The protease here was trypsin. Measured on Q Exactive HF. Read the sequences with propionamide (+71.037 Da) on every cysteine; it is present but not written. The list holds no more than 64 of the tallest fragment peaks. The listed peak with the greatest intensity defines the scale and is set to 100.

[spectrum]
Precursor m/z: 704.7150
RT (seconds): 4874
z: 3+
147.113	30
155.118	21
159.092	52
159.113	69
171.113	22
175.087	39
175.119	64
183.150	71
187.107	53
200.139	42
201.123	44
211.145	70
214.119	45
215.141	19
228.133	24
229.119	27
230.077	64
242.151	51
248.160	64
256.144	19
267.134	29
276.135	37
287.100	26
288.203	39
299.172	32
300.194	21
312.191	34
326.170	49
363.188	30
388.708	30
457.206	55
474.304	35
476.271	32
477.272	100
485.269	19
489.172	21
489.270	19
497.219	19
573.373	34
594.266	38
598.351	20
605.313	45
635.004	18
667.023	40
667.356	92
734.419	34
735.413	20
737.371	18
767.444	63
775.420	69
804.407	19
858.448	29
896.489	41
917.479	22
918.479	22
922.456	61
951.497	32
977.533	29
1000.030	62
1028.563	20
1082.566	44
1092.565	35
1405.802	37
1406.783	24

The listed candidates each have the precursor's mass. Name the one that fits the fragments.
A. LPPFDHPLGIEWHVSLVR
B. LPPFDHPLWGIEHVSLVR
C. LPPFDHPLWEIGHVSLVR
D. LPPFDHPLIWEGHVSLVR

It is D, LPPFDHPLIWEGHVSLVR. Matching b and y ions: 9 for A, 9 for B, 10 for C and 12 for D.

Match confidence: 99%
Ion assignments:
m/z 175.119: y1
m/z 474.304: y4
m/z 573.373: y5
m/z 767.444: y7
m/z 896.489: y8
m/z 1082.566: y9
m/z 1405.802: y12
m/z 951.497: y16++
m/z 1000.030: y17++
m/z 667.023: y17+++
m/z 211.145: b2
m/z 804.407: b7
m/z 917.479: b8
m/z 183.150: a2
m/z 300.194: internal-VSL
m/z 457.206: internal-PPFD
m/z 594.266: internal-PPFDH
m/z 159.092: Imm-W
m/z 667.356: y17+++ M+1
m/z 918.479: b8 M+1